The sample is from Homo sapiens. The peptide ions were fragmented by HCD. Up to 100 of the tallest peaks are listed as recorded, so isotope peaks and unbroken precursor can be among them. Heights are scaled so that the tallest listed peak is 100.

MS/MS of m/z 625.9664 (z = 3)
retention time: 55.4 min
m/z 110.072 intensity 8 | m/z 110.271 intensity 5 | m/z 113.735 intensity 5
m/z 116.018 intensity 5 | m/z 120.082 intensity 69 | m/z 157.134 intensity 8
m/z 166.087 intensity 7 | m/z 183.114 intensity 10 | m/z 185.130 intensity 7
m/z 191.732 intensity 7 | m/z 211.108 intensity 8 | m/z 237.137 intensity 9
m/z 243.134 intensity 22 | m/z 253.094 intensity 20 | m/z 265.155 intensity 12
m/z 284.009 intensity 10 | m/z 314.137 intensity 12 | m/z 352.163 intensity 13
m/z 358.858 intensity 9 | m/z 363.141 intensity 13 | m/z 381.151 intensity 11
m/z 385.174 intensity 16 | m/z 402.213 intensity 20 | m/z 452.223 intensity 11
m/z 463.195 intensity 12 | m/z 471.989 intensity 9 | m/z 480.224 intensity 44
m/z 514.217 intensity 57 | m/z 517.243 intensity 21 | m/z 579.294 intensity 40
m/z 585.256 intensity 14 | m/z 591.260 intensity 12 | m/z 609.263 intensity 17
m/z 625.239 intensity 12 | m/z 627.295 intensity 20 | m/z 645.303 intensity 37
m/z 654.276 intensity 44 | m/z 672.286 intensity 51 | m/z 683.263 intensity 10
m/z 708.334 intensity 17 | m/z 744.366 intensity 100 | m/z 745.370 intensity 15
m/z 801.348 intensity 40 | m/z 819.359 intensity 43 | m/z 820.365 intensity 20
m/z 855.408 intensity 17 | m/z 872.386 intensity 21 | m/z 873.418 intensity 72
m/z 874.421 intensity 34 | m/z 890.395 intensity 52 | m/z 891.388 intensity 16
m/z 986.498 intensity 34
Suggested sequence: APSEAESFALEVQDHVF
Conf.: high, 98%
Elemental formula: C84H122N20O29; Precursor mass error: +4.6 ppm; Residues the ladder does not order: A1-E4, A5-E6
What each peak is: 110.072: H immonium; 120.082: F immonium; 157.134: AL-CO internal; 166.087: y1+; 185.130: AL internal; 237.137: HV internal; 243.134: LE internal; 253.094: DH internal; 265.155: y2+; 314.137: PSE internal; 352.163: DHV internal; 381.151: QDH internal; 385.174: b4+; 402.213: y3+; 480.224: VQDH internal; 514.217: PSEAE internal; 517.243: y4+; 585.256: b6+; 645.303: y5+; 654.276: b7-H2O+; 672.286: b7+; 744.366: y6+; 745.370: y6+ isotope; 801.348: b8-H2O+; 819.359: b8+; 820.365: b8+ isotope; 855.408: y7-H2O+; 872.386: b9-H2O+; 873.418: y7+; 874.421: y7+ isotope; 890.395: b9+; 986.498: y8+